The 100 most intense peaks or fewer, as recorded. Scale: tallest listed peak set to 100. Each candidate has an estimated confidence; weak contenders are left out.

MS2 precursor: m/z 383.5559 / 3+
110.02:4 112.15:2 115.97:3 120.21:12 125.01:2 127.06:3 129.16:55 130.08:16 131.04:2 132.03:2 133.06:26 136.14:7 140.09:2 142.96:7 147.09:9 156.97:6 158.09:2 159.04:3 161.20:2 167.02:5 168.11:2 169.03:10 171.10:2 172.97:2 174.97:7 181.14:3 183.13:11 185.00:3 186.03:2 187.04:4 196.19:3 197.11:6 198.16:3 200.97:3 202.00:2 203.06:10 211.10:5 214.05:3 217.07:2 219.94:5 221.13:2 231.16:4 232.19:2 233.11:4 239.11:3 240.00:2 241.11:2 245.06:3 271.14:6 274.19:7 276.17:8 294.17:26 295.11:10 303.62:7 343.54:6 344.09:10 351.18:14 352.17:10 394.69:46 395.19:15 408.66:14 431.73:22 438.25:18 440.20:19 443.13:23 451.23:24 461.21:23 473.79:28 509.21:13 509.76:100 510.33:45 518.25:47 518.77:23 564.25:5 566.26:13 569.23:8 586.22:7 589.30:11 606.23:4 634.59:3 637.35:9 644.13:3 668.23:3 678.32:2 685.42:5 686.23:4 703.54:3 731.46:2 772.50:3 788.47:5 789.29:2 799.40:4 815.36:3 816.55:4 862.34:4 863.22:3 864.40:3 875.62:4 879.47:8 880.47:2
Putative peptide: IGVH[Carbamidomethyl]VRPLSN - high, 90%
PTMs: carbamidomethylation on H4; Elemental formula: C50H85N17O14; Precursor mass error: -0.3 ppm; Explained intensity: 20%; Residues whose order the peaks leave open: V5-P7, L8-S9
Annotation:
mz,ion
133.06,y1
685.42,y6
879.47,y7
440.20,y7++
518.25,y9++
171.10,b2
816.55,b7
408.66,b7++
203.06,y2-NH3
351.18,b6-H2O++
294.17,y5++ or y7+++
509.21,b9++ or y9-H2O++
880.47,y7 isotope

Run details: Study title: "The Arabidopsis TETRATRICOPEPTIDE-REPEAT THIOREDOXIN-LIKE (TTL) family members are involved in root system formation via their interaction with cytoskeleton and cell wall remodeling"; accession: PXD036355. This one is from Arabidopsis thaliana. Sample details: material: seedlings (2-week-old); extract: anti-GFP immunoprecipitate. Proteins were subjected to digestion with trypsin. Instrument = Orbitrap Fusion. Fragment m/z values are accurate only to about 0.5.